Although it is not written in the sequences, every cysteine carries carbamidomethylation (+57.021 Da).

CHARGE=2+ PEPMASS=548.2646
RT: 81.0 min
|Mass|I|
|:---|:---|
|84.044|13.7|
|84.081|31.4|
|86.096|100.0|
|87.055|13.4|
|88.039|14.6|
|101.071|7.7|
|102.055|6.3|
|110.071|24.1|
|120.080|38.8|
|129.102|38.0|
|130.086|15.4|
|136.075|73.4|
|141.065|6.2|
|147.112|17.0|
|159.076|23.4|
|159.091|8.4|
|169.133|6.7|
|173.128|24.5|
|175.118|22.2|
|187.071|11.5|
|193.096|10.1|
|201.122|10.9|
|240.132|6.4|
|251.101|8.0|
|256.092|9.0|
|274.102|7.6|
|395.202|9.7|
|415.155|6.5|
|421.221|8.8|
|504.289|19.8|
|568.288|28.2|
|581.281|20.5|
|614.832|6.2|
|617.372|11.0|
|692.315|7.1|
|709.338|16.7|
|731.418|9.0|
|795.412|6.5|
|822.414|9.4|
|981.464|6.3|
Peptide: DANNLFM(ox)VR (99%)
Modified residues: oxidation on M7
Elemental formula: C46H74N14O15S
Theoretical neutral mass: 1094.5179 Da
Precursor error: -2.9 ppm
Share of listed intensity explained: 44%
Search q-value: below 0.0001
Order taken from the database: D1-A2, M7-V8
Assigned peaks:
y1: 175.12
y3: 421.22
y4: 568.29
y6: 795.41
b2: 187.07
b4: 415.16
y4-64: 504.29
y5-64: 617.37
y6-64: 731.42
a1: 88.04
a2: 159.08
imm(L/I): 86.10
imm(N): 87.06
imm(F): 120.08

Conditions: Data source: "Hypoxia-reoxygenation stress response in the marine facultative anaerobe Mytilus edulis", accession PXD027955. Source organism: Mytilus edulis. Sample details: material: digestive gland mitochondria; extract: phosphoprotein enrichment; treatment: normoxic control. The enzyme used for digestion was trypsin. Analysis was carried out on Q Exactive.